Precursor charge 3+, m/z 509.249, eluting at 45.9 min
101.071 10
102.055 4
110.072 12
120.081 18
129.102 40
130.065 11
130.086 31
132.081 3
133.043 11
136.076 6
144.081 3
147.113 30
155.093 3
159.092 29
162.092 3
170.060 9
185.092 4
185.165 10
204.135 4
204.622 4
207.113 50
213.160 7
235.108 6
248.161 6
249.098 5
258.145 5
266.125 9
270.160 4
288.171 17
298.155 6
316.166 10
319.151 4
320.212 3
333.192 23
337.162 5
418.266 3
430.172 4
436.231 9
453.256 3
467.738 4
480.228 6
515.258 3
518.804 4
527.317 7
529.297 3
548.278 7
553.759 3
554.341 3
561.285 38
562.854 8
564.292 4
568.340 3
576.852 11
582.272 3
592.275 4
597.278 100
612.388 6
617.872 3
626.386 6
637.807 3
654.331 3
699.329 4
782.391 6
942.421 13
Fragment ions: b10++ at 597.278 | a2 at 207.113 | y1-H2O at 129.102 | y1-NH3 at 130.086 | y1 at 147.113 | immonium W at 159.092 | y2 at 333.192 | immonium F at 120.081 | immonium C(cam) at 133.043 | y2-NH3 at 316.166 | immonium Q at 101.071 | b2 at 235.108 | y5 at 592.275 | b7++ at 467.738 | y10-NH3++ at 637.807
What it could be:
  SFC(cam)QRVRSGDWK - 0.90
Mods: carbamidomethylation on C3; Calculated monoisotopic mass: 1524.7256 Da; Matched intensity: 54%; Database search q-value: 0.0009

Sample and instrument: The sample was sourced from Mus musculus. The sample: fraction: SAX fraction pH 11. For digestion, trypsin was used. MS/MS fragmentation: HCD.